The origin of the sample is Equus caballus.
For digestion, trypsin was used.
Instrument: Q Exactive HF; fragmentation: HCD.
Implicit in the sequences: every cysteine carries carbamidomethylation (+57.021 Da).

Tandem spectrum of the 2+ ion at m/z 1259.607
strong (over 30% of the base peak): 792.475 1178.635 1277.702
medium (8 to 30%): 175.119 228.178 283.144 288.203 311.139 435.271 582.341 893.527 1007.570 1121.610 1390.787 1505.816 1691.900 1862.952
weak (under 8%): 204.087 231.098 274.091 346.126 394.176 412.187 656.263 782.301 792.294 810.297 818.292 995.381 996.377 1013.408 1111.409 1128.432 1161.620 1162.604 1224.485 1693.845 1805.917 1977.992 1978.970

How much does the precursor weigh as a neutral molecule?
That works out to 2517.199 Da: (m/z − 1.00728) × 2.

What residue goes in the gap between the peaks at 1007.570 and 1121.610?
Delta = 114.040; match: asparagine (N) (residue mass 114.043).

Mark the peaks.
175.119 = y1 | 288.203 = y2 | 435.271 = y3 | 582.341 = y4 | 792.475 = y6 | 893.527 = y7 | 1007.570 = y8 | 1121.610 = y9 | 1178.635 = y10 | 1277.702 = y11 | 1390.787 = y12 | 1505.816 = y13 | 1691.900 = y14 | 1805.917 = y15 | 1862.952 = y16 | 1977.992 = y17 | 311.139 = b2 | 412.187 = b3 | 656.263 = b5 | 1013.408 = b8 | 1128.432 = b9 | 1161.620 = y10-NH3 | 394.176 = b3-H2O | 810.297 = b7-NH3 | 995.381 = b8-H2O | 996.377 = b8-NH3 | 1111.409 = b9-NH3 | 1224.485 = b10-NH3 | 283.144 = a2 | 231.098 = int TE | 346.126 = int TED

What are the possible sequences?
FYTEDGNWDLVGNNTPIFFIR (prob. 99%)

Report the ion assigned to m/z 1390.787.
mz=1390.787; ion=y12; description=the last 12 residues (LVGNNTPIFFIR), charge 1+